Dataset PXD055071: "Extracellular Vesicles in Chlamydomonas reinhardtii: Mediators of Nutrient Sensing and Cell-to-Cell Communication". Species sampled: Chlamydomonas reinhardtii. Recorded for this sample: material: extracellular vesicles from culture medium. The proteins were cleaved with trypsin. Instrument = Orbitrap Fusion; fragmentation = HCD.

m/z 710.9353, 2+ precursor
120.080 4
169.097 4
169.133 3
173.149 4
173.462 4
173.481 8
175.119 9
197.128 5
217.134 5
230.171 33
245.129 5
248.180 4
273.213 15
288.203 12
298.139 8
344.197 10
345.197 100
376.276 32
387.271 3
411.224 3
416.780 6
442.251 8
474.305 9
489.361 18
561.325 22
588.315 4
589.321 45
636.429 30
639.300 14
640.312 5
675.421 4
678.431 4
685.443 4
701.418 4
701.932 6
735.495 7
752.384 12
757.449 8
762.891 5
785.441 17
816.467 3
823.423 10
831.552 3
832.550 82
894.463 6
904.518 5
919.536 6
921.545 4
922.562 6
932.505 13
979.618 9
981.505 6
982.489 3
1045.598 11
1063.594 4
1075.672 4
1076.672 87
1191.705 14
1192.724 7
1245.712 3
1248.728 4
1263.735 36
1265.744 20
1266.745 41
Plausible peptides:
#1 (+229.16)-DPFPVFLK(+229.16) - confident
Chemical formula: C65[13C]8H111N11[15N]2O15
Mass error: +2.0 ppm
Explained intensity: 65%
Cleavages seen: 7 of 7
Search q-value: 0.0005
Source protein: RIB72 protein (CHLRE_02g091700v5, Q8LKK4)
Organism: Chlamydomonas reinhardtii
Observed mass: 1419.856 Da
Labelled peaks: {"345.197": "b(1)", "1076.672": "y(7)", "832.550": "y(5)", "589.321": "b(3)", "230.171": "intact tag", "376.276": "y(1)", "636.429": "y(3)", "561.325": "a(3)", "489.361": "y(2)", "785.441": "b(5)", "932.505": "b(6)", "1045.598": "b(7)", "344.197": "FPV internal", "979.618": "y(6)", "442.251": "b(2)", "757.449": "a(5)", "735.495": "y(4)", "416.780": "y(5)++", "701.932": "precursor-H2O++", "217.134": "PF-CO internal", "245.129": "PF internal", "904.518": "a(6)", "197.128": "PV internal", "120.080": "Imm-F", "588.315": "PFPVF internal", "169.133": "PV-CO internal"}